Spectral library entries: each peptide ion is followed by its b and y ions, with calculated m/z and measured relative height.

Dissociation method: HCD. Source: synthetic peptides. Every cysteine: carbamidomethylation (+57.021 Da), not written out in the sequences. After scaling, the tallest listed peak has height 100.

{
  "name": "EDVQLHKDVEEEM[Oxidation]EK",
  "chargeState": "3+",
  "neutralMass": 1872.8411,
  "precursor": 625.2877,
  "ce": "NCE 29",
  "m_z": [147.113,245.077,276.155,344.145,423.191,455.197,472.204,483.238,532.772,552.233,576.758,585.288,597.293,645.288,681.276,701.830,765.859,799.854,810.319,815.393,850.442,864.375,872.907,909.387,1024.414,1152.509],
  "relInt": [19,58,8,10,15,9,3,18,13,20,42,3,8,100,46,75,46,3,64,61,3,10,26,23,33,20],
  "assignment": ["y1+","b2+","y2+","b3+","y3+","y7++","b4+","b8++","b9++","y4+","y9++","b5+","b10++","y10++","y5+","y11++","y12++","b13++","y6+","y13++","b7+","b14++","y14++","y7+","y8+","y9+"]
}

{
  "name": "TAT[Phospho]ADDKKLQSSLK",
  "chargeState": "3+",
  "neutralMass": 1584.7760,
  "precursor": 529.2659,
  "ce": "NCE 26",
  "m_z": [147.113,173.092,354.106,402.253,434.261,456.197,466.300,523.814,562.320,581.327,616.846,655.197,675.404,707.353,720.343,803.499],
  "relInt": [35,79,11,20,12,8,100,38,14,56,90,15,32,65,10,12],
  "assignment": ["y1+","b2+","b3+","y7++","y4+","b8++","y8++","y9++","y5+","y10++","y11++","b6+","y6+","y12++","b13++","y7+"]
}

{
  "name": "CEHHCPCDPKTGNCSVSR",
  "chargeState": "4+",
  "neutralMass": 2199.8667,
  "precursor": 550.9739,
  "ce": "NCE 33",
  "m_z": [175.119,262.151,290.081,304.645,361.219,362.618,411.145,427.139,440.701,448.251,491.160,493.222,504.748,531.871,548.673,553.275,564.198,597.200,608.282,610.788,637.938,661.247,690.803,722.325,724.229,739.330,779.346,797.303,819.345,880.394,887.875,1008.489,1096.339,1105.542],
  "relInt": [14,24,7,9,33,14,2,16,6,49,6,16,13,5,63,100,25,3,29,2,3,6,12,10,23,23,23,9,3,56,3,2,14,12],
  "assignment": ["y1+","y2+","b2+","y5++","y3+","b5++","b6++","b3+","y8++","y4+","b7++","y13+++","y9++","b13+++","b8++","y10++","b4+","b9++","y5+","y11++","y16+++","b10++","y12++","y6+","b5+","y13++","y7+","b13++","y14++","y8+","y15++","y9+","b8+","y10+"]
}

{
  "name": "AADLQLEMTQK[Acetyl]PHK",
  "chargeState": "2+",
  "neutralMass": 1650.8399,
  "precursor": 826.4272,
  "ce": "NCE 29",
  "m_z": [143.081,147.113,258.108,284.172,371.193,381.224,499.251,551.330,577.305,612.335,679.389,741.378,755.390,780.436,911.477,1040.519,1153.603,1281.662],
  "relInt": [7,4,98,13,37,79,29,26,5,21,14,14,7,47,52,94,100,38],
  "assignment": ["b2+","y1+","b3+","y2+","b4+","y3+","b5+","y4+","y9++","b6+","y5+","b7+","y12++","y6+","y7+","y8+","y9+","y10+"]
}

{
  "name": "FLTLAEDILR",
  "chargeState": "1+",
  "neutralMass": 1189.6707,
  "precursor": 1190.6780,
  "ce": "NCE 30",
  "m_z": [175.119,288.203,362.207,401.287,516.314,790.398,903.482],
  "relInt": [50,9,15,100,39,20,10],
  "assignment": ["y1+","y2+","b3+","y3+","y4+","b7+","b8+"]
}

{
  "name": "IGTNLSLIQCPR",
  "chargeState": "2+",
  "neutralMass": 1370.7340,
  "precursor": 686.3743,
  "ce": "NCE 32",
  "m_z": [171.113,175.119,272.172,386.203,432.202,499.287,560.261,586.320,673.345,699.404,786.429,873.461,986.545,1100.588,1201.636,1258.657],
  "relInt": [9,3,15,15,20,7,39,3,45,2,36,100,21,12,2,7],
  "assignment": ["b2+","y1+","y2+","b4+","y3+","b5+","y4+","b6+","y5+","b7+","y6+","y7+","y8+","y9+","y10+","y11+"]
}

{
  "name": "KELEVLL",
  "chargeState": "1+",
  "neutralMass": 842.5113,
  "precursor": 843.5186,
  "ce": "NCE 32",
  "m_z": [245.186,258.145,371.229,500.271,599.340,712.424],
  "relInt": [10,28,49,41,100,92],
  "assignment": ["y2+","b2+","b3+","b4+","b5+","b6+"]
}

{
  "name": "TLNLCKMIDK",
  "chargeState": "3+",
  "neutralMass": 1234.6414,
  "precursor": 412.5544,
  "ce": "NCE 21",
  "m_z": [147.113,215.139,262.140,375.224,397.699,454.241,506.264,511.262,567.804,634.359,794.390],
  "relInt": [3,12,3,2,3,8,4,100,29,2,5],
  "assignment": ["y1+","b2+","y2+","y3+","y6++","y7++","y4+","y8++","y9++","y5+","y6+"]
}